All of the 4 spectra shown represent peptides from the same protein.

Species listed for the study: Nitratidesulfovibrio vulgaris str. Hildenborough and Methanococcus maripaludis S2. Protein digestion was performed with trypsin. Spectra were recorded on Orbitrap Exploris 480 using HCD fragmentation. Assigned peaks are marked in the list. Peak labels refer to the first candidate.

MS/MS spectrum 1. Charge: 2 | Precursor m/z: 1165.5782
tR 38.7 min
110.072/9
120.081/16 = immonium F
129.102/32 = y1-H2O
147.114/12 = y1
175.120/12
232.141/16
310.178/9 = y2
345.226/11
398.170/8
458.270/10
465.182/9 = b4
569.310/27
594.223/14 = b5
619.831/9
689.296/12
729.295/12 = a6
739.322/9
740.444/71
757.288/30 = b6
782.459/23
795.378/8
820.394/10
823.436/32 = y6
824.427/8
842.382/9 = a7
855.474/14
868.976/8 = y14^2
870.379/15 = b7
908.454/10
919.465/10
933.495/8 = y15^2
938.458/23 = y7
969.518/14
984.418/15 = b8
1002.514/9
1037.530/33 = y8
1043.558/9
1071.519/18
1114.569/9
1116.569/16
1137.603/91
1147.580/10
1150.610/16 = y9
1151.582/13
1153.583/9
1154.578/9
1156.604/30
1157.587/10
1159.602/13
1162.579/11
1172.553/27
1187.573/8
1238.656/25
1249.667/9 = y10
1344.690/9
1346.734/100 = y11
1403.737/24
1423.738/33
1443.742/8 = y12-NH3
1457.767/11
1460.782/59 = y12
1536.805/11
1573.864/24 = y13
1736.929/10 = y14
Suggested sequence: MGFEEYINPVIVDERDIYK 0.99

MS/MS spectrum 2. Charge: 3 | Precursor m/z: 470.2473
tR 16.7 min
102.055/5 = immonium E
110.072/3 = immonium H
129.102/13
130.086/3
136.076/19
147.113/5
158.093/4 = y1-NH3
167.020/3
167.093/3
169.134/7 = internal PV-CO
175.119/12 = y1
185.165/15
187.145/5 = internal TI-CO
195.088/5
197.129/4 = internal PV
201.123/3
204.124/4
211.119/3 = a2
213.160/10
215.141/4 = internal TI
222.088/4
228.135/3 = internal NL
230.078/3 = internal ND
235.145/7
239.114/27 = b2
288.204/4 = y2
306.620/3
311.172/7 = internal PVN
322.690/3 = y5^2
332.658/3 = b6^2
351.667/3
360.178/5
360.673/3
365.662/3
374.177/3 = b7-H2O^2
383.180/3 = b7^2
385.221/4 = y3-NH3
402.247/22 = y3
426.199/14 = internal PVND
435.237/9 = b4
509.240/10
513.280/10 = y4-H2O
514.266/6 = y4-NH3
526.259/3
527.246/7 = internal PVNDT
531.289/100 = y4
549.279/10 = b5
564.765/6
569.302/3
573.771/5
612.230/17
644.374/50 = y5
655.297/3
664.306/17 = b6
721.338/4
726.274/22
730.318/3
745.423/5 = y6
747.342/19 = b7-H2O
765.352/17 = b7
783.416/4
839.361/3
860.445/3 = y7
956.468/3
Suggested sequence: THPVNDTIENLR 0.99

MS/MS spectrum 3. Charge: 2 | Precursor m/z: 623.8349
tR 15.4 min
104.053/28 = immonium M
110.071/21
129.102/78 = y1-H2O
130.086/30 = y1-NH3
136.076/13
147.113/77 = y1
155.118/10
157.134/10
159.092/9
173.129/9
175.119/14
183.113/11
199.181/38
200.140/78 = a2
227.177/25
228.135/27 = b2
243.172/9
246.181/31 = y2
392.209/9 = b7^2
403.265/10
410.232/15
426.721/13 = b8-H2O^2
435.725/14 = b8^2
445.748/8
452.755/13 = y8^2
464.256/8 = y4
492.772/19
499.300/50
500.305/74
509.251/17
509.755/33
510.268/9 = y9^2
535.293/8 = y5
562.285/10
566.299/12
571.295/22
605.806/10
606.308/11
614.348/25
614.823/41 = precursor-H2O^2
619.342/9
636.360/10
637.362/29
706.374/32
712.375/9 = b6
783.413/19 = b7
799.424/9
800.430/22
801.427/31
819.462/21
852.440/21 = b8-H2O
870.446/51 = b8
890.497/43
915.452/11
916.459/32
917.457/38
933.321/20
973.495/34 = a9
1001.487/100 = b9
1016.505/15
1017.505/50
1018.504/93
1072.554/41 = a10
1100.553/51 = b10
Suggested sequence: LNDRNVASMVK 0.99

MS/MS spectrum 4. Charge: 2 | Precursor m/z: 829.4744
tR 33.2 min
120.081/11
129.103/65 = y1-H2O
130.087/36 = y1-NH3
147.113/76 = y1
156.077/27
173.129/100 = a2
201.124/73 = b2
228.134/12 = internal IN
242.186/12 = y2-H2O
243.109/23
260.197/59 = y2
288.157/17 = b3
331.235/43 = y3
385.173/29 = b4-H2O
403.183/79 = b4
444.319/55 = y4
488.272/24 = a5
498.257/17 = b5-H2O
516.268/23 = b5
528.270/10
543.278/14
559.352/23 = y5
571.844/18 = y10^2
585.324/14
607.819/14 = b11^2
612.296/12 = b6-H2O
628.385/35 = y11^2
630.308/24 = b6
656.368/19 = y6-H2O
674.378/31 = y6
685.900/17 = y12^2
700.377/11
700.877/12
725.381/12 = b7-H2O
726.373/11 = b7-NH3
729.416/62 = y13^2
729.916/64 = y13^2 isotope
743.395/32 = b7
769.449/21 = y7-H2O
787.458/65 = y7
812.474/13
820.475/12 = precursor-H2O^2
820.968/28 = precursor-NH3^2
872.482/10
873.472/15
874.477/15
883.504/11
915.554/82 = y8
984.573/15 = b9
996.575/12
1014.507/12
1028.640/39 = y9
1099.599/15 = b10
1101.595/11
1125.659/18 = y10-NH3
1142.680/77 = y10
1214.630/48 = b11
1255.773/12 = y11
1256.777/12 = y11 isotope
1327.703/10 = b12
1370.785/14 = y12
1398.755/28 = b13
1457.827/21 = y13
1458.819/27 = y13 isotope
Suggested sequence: SLSDINLKIDDIALK 0.99

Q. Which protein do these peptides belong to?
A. O-phosphoserine--tRNA(Cys) ligase (sepS, Q6LZE1, Methanococcus maripaludis).

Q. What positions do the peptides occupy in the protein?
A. THPVNDTIENLR (45-56), MGFEEYINPVIVDERDIYK (62-80), LNDRNVASMVK (348-358), SLSDINLKIDDIALK (499-513).

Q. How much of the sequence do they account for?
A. They cover 11% of the protein, 57 of its 537 residues.